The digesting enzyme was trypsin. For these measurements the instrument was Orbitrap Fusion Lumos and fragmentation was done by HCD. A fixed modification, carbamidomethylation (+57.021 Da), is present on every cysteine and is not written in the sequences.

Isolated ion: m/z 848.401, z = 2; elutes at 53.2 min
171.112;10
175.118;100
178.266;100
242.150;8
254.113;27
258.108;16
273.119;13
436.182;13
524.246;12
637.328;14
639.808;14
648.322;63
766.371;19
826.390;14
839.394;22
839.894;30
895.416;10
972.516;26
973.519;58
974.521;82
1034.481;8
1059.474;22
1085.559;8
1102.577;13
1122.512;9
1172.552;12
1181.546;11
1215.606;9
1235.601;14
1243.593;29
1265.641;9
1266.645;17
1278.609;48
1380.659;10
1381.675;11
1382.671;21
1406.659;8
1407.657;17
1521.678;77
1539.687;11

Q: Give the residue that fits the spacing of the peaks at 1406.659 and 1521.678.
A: A residue mass of 115.027, that of aspartate (D), matches the observed gap of 115.019.

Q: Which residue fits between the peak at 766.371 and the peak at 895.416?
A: The separation is 129.045, consistent with glutamate (E) at residue mass 129.043.

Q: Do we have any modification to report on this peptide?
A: Yep: acetylation on the N-terminus.

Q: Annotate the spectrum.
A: y1 +R 175.12, y4 +AYD 524.25, y5 +L 637.33, y6 +E 766.37, y7 +E 895.42, y10^2+ +PFR 648.32, b8 1059.47, b9 +L 1172.55, b10 +A 1243.59, b11 +Y 1406.66, b12 +D 1521.68, y2-17 273.12, y3-17 436.18, y8-17 1034.48, y9-17 1181.55, y10-17 1278.61, y10-17^2+ 639.81, y11-17 1407.66, b2-18 254.11, precursor-18^2+ 839.39, precursor-17^2+ 839.89, int. QE 258.11

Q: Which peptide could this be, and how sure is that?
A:
* [Acetyl]-TQEPFREELAYDR, probability 99%